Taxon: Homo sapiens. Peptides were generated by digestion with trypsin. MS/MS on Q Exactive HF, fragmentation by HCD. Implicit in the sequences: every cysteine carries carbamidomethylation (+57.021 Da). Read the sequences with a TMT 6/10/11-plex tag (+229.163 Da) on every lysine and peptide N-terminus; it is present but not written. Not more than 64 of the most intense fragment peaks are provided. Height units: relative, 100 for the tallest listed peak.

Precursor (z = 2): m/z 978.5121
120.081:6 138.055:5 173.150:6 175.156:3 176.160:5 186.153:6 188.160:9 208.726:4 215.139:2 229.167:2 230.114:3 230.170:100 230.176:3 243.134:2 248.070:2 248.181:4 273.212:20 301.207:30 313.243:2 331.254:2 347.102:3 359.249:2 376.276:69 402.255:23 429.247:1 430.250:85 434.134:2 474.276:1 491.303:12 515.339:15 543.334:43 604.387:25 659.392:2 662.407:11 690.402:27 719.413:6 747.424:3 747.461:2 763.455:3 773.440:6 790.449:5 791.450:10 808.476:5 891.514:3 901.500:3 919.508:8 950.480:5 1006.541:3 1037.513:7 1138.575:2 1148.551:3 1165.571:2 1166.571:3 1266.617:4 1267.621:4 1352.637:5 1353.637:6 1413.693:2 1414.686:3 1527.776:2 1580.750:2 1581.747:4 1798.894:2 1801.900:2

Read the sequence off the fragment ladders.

The precursor, m/z 978.5121 with charge state 2+, has neutral mass 1955.010 Da.

From the C-terminus, the y series, with water plus one proton (19.018) as its origin:
y1 376.276: +357.258 = K(+229.16)
y2 491.303: +115.027 = D
y3 604.387: +113.084 = L/I
y4 719.413: +115.026 = D
y5 790.449: +71.036 = A
y6 950.480: +160.031 = C(+57.02)
y7 1037.513: +87.033 = S
y8 1165.571: +128.058 = Q
y9 1266.617: +101.046 = T
y10 1413.693: +147.076 = F
From the final y ion to the full peptide (MH+): 542.32 = a stretch that the mass alone does not identify

b series | from N-terminus | start H+ (1.007):
b1 301.207: +300.200 = A with the terminal +229.16
b2 430.250: +129.043 = E
b3 543.334: +113.084 = L/I
b4 690.402: +147.068 = F
b5 791.450: +101.048 = T
b6 919.508: +128.058 = Q
b7 1006.541: +87.033 = S
b8 1166.571: +160.030 = C(+57.02)
b ion 1352.637: +186.066 = a gap (could be W, or A + D, or E + G, in either order)
b ion 1580.750: +228.113 = a gap (could be D + L/I, or E + V, or M + P, in either order)
How far from the last b ion to MH+ minus water? 357.26 = K(+229.16)

The peptide matched here is AELFTQSCADLDK; its mass is calculated as 1955.008 Da. The masses do not tell L from I, so that choice is not read from the ladders.

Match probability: 0.99
Fragment assignments:
230.170  intact tag
430.250  b2
376.276  y1
543.334  b3
301.207  b1
690.402  b4
604.387  y3
402.255  a2
273.212  a1
515.339  a3
491.303  y2
662.407  a4
791.450  b5
919.508  b6
1037.513  y7
719.413  y4
1353.637  b10 isotope
773.440  b5-H2O
120.081  F immonium
1352.637  b10
790.449  y5
950.480  y6
1267.621  y9 isotope
1266.617  y9
1581.747  b12 isotope
763.455  a5
1148.551  b8-H2O
230.114  internal-TQ
347.102  internal-CAD
901.500  b6-H2O
1006.541  b7
891.514  a6
1166.571  b8
1414.686  y10 isotope
434.134  internal-SCAD
1580.750  b12
1138.575  a8
248.070  internal-SC
359.249  y1-NH3
1165.571  y8
215.139  internal-EL-CO
1413.693  y10
243.134  internal-EL
474.276  y2-NH3